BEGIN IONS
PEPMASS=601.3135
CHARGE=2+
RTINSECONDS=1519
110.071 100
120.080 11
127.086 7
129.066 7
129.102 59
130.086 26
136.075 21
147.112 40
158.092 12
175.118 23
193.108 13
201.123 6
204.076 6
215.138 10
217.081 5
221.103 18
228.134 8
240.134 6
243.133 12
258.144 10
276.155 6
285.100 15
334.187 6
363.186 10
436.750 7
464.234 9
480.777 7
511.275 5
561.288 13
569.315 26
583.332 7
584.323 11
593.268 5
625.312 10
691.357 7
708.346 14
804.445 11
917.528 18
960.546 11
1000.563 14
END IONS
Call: HM[Oxidation]IINLTSEK
Est. probability: 99%
Modifications: oxidation on M2; Chemical formula: C51H88N14O17S; Precursor mass error: -4.0 ppm; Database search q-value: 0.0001; Measured neutral mass: 1200.612 Da; Residues the ladder does not order: H1-M2
Ion assignments: [(147.11, "y1"), (276.16, "y2"), (363.19, "y3"), (464.23, "y4"), (691.36, "y6"), (804.45, "y7"), (917.53, "y8"), (285.10, "b2"), (511.28, "b4"), (625.31, "b5"), (129.10, "y1-H2O"), (130.09, "y1-NH3"), (258.14, "y2-H2O"), (1000.56, "y9-CH4SO"), (221.10, "b2-CH4SO"), (334.19, "b3-CH4SO"), (569.32, "precursor-CH4SO^2"), (215.14, "internal-LT"), (217.08, "internal-SE"), (228.13, "internal-IN"), (110.07, "immonium H")]

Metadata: enzyme=trypsin. Data were collected with HCD fragmentation on Orbitrap Exploris 480.